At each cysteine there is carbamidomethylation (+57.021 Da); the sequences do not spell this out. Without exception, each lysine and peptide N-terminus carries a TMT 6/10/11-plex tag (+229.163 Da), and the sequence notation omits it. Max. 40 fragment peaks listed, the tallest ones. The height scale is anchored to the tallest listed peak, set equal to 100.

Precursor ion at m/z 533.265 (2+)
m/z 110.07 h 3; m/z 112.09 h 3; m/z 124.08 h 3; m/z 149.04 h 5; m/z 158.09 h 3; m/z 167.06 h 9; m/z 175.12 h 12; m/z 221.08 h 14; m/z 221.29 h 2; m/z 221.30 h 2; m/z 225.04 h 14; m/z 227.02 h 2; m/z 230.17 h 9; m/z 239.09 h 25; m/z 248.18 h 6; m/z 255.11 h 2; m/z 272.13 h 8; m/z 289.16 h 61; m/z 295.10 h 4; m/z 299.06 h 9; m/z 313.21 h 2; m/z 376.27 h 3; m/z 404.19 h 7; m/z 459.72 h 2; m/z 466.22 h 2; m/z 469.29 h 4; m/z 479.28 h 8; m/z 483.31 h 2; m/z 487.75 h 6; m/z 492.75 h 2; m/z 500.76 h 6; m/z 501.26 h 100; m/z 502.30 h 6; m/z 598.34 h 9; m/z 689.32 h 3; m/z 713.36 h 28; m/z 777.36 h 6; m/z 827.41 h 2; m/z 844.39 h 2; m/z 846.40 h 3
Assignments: 175.12 -> y1, 289.16 -> y2, 404.19 -> y3, 689.32 -> y6, 777.36 -> b5, 158.09 -> y1-NH3, 272.13 -> y2-NH3, 483.31 -> b3-CH4SO, 598.34 -> b4-CH4SO, 713.36 -> b5-CH4SO, 827.41 -> b6-CH4SO, 501.26 -> p-CH4SO 2+, 112.09 -> Imm-R-NH3, 230.17 -> intact tag
Candidate sequences:
- M(ox)GLDDNR	very high, 99%
Bonds covered: 4 of 6 | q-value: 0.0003 | Taxon: Oceanidesulfovibrio marinus

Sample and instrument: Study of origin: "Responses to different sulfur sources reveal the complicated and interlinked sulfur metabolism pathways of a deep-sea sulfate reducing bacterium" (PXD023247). Species of origin: Oceanidesulfovibrio marinus. The sample: run type: fraction series; strain: CS1; material: cells. Proteins were cut into peptides with trypsin. Spectra from Q Exactive Plus, fragmentation method HCD.